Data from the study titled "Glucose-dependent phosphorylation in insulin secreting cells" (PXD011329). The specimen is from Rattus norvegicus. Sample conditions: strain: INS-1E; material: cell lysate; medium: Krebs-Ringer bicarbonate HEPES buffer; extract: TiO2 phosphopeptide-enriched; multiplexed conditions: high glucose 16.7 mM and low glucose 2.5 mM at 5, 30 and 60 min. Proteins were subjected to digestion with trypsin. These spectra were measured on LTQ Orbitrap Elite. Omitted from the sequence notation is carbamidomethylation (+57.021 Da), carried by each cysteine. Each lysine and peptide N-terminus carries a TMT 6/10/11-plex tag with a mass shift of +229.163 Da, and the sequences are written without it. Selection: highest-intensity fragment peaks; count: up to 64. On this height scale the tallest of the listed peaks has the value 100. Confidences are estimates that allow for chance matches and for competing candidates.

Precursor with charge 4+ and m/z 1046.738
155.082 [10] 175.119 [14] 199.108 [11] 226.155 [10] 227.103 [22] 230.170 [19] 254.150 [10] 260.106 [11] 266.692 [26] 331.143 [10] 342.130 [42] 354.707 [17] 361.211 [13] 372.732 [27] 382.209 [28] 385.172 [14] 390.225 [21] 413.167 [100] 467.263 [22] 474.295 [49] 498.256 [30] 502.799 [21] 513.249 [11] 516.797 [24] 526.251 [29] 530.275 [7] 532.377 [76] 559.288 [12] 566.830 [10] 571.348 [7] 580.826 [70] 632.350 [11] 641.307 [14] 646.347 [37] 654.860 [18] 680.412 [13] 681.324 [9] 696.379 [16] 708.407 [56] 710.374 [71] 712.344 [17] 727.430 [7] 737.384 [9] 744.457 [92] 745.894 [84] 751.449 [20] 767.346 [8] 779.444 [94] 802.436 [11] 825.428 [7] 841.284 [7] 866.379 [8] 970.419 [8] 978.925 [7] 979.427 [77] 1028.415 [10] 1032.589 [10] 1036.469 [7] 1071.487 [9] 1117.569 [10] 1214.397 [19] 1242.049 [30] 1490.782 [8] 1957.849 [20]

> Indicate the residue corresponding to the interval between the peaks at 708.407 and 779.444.
A residue mass of 71.037, that of alanine (A), matches the observed gap of 71.037.

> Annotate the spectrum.
175.119	y1+
532.377	y2+
266.692	y2++
744.457	y4+
372.732	y4++
1117.569	y7+
559.288	y7++
681.324	y9++
767.346	y11++
1028.415	y15++
361.211	b1+
474.295	b2+
571.348	b3+
708.407	b4+
354.707	b4++
779.444	b5+
390.225	b5++
467.263	b7++
1032.589	b8+
516.797	b8++
580.826	b9++
646.347	b10++
710.374	b11++
1490.782	b12+
745.894	b12++
802.436	b13++
727.430	y4-NH3+
866.379	y13-H3PO4++
1957.849	y15-H3PO4+
979.427	y15-H3PO4++
1071.487	y17-H3PO4++
1242.049	y20-H3PO4++
737.384	b12-NH3++
680.412	a4+
751.449	a5+
155.082	internal PG
199.108	internal PE-CO
227.103	internal PE
254.150	internal PGV
260.106	internal QM
331.143	internal MQA
342.130	internal PED
382.209	internal PGVQ
413.167	internal PEDA
513.249	internal PGVQM
526.251	internal PEDAI
641.307	internal PGVQMQ
230.170	whole tag

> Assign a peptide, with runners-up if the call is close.
MLPHAPGVQMQAIPEDAIPEES[+79.9663]GDEDEEDPDKR
Estimated probability: 99%

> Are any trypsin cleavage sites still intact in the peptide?
Yes, 1: after K32.